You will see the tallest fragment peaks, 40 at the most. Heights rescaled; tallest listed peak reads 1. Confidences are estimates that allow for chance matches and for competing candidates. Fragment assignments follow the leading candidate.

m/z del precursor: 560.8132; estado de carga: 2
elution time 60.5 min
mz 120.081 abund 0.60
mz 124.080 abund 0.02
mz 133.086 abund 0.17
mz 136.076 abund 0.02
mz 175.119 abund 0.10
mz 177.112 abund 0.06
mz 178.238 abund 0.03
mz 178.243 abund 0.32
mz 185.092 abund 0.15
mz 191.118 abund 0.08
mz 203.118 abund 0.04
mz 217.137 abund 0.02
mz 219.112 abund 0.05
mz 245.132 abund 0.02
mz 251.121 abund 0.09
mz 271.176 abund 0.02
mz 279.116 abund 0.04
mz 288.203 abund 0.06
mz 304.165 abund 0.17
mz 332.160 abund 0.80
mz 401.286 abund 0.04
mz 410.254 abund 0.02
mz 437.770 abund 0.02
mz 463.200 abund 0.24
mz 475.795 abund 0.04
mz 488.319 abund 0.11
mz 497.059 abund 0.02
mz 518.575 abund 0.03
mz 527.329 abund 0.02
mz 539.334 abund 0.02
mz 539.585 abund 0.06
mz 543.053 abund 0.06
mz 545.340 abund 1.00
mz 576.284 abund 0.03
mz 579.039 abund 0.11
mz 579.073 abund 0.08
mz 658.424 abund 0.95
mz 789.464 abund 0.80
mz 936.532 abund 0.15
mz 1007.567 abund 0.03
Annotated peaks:
120.08 imm F
175.12 y1
185.09 b2
191.12 internal-AF-CO
217.14 internal-ML-CO
219.11 internal-AF
245.13 internal-ML
251.12 internal-FM-CO
271.18 y2-NH3
279.12 internal-FM
288.20 y2
304.17 a3
332.16 b3
401.29 y3
463.20 b4
488.32 y4
527.33 y5-H2O
545.34 y5
576.28 b5
658.42 y6
789.46 y7
936.53 y8
1007.57 y9
Rank 1: [Acetyl]-AAFMLGSLLR (99%)
Precursor mass error: +0.7 ppm
Bond coverage: 9 of 9
Protein match: Small ribosomal subunit protein uS14m (MRPS14, O60783)
Position in protein: 2-11
Protein's organism: Homo sapiens
Order taken from the database: none

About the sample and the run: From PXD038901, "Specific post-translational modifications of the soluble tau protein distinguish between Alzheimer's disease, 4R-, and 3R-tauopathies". Sample origin: Homo sapiens. Experimental condition: material: post mortem brain cortex. Digest: trypsin. Tandem mass spectra were obtained on Orbitrap Fusion Lumos by means of HCD fragmentation.